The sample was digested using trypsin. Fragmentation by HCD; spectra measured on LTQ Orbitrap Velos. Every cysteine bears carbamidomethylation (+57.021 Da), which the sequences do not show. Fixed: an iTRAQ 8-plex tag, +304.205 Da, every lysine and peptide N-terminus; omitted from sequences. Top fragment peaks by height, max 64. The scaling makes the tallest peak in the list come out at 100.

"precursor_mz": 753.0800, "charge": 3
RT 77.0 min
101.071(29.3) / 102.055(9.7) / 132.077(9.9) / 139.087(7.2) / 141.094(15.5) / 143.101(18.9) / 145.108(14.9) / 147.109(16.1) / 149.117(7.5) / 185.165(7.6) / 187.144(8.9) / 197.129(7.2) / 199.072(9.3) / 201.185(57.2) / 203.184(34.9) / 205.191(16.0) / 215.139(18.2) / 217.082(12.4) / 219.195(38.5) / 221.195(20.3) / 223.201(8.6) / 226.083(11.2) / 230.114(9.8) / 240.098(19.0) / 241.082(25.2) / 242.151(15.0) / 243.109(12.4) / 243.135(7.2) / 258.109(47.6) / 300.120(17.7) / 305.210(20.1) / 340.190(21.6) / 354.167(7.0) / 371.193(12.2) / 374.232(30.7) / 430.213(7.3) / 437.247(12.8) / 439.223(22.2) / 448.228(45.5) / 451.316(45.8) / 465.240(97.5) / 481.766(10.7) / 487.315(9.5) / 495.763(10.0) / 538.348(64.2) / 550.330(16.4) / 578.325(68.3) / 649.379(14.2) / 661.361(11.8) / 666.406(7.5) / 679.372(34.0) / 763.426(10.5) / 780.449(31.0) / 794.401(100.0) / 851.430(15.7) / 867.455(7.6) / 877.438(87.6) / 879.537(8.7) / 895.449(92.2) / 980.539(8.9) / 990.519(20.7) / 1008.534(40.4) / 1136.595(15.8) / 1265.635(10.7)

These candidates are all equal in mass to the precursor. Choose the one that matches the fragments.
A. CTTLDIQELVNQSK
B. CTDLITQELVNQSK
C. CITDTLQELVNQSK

Candidate C. Series b and y, matched ions: 10 for A, 10 for B and 12 for C.

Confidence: very high, 99%
Interpreted peaks:
* 101.071 = Imm-Q
* 102.055 = Imm-E
* 187.144 = internal-IT-CO
* 197.129 = internal-IT-H2O
* 199.072 = internal-TD-H2O
* 215.139 = internal-IT
* 217.082 = internal-TD
* 230.114 = internal-QE-CO
* 240.098 = internal-QE-H2O
* 242.151 = internal-LQ
* 243.109 = internal-NQ
* 243.135 = internal-EL
* 258.109 = internal-QE
* 305.210 = whole tag
* 371.193 = internal-LQE
* 437.247 = a1
* 451.316 = y1
* 465.240 = b1
* 538.348 = y2
* 550.330 = a2
* 578.325 = b2
* 649.379 = y3-NH3
* 661.361 = b3-H2O
* 666.406 = y3
* 679.372 = b3
* 763.426 = y4-NH3
* 780.449 = y4
* 794.401 = b4
* 867.455 = a5
* 877.438 = b5-H2O
* 895.449 = b5
* 980.539 = a6
* 990.519 = b6-H2O
* 1008.534 = b6
* 1136.595 = b7
* 1265.635 = b8